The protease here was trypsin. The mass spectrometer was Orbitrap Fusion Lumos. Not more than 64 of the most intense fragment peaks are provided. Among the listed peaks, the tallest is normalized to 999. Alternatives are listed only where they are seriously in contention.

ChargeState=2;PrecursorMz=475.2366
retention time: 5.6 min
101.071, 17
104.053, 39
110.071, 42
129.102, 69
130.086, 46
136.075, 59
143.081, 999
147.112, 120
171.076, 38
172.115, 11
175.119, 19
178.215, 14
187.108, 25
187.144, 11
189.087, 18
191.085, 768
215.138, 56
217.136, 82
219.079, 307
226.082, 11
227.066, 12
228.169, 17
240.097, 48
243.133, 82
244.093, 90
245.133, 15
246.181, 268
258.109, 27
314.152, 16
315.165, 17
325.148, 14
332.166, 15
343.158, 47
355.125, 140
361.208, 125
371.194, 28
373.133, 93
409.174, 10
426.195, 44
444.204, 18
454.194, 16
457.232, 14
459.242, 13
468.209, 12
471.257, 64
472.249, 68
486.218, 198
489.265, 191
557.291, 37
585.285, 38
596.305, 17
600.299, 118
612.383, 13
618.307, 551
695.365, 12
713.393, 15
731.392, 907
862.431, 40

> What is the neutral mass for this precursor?
It is 948.459 Da, since (m/z − 1.00728) × 2 gives that value.

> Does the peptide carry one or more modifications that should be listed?
The answer is no.

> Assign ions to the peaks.
imm Q: 101.071
imm M: 104.053
y1-H2O: 129.102
y1-NH3: 130.086
y1: 147.112
a2: 191.085
IE-CO internal: 215.138
MI-CO internal: 217.136
b2: 219.079
y2-H2O: 228.169
EQ-H2O internal: 240.097
IE internal: 243.133
QD internal: 244.093
MI internal: 245.133
y2: 246.181
EQ internal: 258.109
b3-H2O: 314.152
b3: 332.166
QDV internal: 343.158
EQD-H2O internal: 355.125
y3: 361.208
IEQ internal: 371.194
EQD internal: 373.133
y4-H2O: 471.257
IEQD internal: 486.218
y4: 489.265
y5-H2O: 600.299
y5: 618.307
y6: 731.392
y7: 862.431

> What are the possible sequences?
SMIEQDVK
ID confidence: 99%

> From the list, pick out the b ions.
b2 and b3.